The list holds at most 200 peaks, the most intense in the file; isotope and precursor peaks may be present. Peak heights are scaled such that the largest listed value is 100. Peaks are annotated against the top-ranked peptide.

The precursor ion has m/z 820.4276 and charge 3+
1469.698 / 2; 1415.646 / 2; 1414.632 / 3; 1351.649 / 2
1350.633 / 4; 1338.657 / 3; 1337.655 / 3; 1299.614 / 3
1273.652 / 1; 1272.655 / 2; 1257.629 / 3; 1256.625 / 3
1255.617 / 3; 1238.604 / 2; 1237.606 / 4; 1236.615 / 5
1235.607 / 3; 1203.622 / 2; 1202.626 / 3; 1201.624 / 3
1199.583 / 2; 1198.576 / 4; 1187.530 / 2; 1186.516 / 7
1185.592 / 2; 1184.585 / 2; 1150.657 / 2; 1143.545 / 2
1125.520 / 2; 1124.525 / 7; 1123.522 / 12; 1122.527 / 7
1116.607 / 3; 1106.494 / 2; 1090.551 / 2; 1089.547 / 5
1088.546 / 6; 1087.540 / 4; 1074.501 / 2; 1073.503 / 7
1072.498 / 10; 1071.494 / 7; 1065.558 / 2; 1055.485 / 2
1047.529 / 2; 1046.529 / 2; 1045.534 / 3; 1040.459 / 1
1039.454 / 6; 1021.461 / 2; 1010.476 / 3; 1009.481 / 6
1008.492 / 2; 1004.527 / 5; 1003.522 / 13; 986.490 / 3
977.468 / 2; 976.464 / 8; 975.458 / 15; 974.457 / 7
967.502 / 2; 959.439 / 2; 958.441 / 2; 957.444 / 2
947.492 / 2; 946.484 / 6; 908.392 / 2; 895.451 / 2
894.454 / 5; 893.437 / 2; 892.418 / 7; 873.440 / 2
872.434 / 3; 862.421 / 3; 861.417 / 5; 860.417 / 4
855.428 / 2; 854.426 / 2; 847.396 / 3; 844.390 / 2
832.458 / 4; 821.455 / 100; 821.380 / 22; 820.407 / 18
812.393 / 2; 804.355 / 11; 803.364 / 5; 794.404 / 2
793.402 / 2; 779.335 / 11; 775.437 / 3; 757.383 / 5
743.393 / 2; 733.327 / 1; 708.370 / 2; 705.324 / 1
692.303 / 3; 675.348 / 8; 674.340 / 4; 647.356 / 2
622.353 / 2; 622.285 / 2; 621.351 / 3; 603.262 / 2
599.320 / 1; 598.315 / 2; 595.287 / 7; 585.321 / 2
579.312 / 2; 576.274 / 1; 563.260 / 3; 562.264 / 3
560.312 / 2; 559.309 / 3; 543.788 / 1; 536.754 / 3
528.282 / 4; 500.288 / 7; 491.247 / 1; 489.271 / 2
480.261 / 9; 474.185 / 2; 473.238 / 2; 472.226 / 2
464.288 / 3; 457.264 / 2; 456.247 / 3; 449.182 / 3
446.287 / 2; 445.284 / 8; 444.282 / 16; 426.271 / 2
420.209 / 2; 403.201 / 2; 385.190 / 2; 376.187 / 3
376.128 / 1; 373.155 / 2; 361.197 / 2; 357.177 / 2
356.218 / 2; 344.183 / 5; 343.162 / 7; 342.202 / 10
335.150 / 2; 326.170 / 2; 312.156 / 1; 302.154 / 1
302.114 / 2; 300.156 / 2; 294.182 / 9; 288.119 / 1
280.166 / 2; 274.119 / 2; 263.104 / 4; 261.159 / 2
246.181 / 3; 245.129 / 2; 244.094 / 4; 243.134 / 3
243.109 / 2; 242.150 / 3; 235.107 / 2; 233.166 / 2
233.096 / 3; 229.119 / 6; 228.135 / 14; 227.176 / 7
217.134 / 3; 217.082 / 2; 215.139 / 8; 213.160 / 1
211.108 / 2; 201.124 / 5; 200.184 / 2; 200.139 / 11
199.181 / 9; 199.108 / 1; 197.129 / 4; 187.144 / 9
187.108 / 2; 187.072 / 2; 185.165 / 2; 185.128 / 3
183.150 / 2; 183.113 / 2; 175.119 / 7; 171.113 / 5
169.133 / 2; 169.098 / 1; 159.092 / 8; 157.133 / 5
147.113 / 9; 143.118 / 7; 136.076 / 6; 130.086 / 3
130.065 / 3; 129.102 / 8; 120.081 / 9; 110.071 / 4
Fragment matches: 147.113: y1; 294.182: y2; 197.129: y3++; 464.288: y4; 579.312: y5; 775.437: y7; 832.458: y8; 1003.522: y10; 1116.607: y11; 215.139: b2; 344.183: b3; 457.264: b4; 585.321: b5; 743.393: b7; 872.434: b8; 129.102: y1-H2O; 130.086: y1-NH3; 986.490: y10-NH3; 326.170: b3-H2O; 854.426: b8-H2O; 967.502: b9-H2O; 1255.617: b12-NH3; 187.144: a2; 120.081: F immonium; 855.428: b8-H2O 13C; 873.440: b8 13C; 1004.527: y10 13C; 1256.625: b12-NH3 13C; 1257.629: b12-NH3 13C2
Call: TLEIQGTEITDAAIGNGPVDAVFK 0.99
Mods: none; Mass error: +0.7 ppm; Bond coverage: 15 of 23; Specificity: one end was not made by the enzyme; Order not fixed by the main ion series: T1-L2, G6-T7, I9-A13, G15-N16, P18-V19

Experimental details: Source organism: Dehalobacter restrictus. Protease used: trypsin. MS instrument: Orbitrap Exploris 480 | fragmentation: HCD.